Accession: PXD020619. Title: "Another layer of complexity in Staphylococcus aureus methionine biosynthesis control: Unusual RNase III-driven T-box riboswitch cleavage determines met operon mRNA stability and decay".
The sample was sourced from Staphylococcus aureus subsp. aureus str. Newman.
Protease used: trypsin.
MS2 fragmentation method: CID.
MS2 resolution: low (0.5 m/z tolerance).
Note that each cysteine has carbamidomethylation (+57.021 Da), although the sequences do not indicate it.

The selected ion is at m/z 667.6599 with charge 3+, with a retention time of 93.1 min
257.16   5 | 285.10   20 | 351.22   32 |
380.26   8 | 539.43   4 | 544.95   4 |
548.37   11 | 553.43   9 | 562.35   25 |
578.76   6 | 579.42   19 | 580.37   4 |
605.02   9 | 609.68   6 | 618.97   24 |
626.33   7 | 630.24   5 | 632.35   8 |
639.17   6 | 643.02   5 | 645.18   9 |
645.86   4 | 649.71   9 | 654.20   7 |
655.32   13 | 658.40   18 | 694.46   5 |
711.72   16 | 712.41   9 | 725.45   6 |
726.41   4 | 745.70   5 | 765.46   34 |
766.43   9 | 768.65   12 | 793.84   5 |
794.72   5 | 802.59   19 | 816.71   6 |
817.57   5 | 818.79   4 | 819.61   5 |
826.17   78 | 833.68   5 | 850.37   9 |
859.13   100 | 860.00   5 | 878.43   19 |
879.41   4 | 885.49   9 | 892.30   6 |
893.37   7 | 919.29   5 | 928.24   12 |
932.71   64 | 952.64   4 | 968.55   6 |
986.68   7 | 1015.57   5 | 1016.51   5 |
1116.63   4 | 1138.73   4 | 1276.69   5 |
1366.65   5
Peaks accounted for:
* 859.13 = y15++
* 826.17 = b14++
* 932.71 = y16++
* 765.46 = y7
* 351.22 = y3
* 562.35 = b9++ or y5-NH3
* 618.97 = b10++
* 285.10 = b2
* 802.59 = y14++
* 579.42 = y5
* 878.43 = y8
* 711.72 = b12++
* 928.24 = b16++
* 768.65 = b13++
* 766.43 = y7 iso1
* 553.43 = b9-H2O++
* 850.37 = y15-H2O++ or y15-NH3++
* 885.49 = b7
* 380.26 = b3-H2O
* 986.68 = b8
* 626.33 = b5
* 725.45 = b6
* 968.55 = b8-H2O
* 639.17 = y11++
* 694.46 = y6
* 1276.69 = y11
* 1015.57 = y9
* 745.70 = y13++
* 879.41 = y8 iso1
* 580.37 = y5 iso1
* 1116.63 = y10
* 726.41 = b6 iso1
Proposed sequence: HFLNNVCTHIADLDFGK
Confidence in the match: firm
Chemical formula: C89H133N25O26S | Explained intensity: 74% | Organism: Staphylococcus aureus